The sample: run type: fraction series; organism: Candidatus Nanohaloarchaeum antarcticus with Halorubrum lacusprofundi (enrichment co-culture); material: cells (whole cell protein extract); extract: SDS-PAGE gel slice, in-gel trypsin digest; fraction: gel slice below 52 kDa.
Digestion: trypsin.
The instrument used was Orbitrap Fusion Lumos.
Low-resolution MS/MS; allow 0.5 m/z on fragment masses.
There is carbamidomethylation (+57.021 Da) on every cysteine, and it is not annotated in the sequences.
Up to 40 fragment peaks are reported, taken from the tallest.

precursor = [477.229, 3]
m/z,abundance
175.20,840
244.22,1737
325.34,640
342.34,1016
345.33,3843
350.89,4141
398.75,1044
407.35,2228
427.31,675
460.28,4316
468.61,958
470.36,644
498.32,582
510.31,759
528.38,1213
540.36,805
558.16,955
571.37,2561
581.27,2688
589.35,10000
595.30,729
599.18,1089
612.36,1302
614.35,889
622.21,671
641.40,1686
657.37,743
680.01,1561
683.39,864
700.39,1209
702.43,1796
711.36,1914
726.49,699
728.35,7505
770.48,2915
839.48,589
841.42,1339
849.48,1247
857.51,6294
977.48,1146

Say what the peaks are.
{"175.20": "y1", "345.33": "y3", "460.28": "y4", "589.35": "y5", "702.43": "y6", "849.48": "y7", "977.48": "y8", "558.16": "y9++", "622.21": "y10++", "680.01": "y11++", "581.27": "b5", "728.35": "b6", "841.42": "b7"}

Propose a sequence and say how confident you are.
ADEHQFIEDGLR - very strong, 99%

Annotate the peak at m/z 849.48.
The ion at m/z 849.48 is y7, corresponding to the last 7 residues (FIEDGLR), charge 1+.

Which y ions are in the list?
y1, y3, y4, y5, y6, y7, y8, y9, y10 and y11.

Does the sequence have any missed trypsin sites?
No missed sites.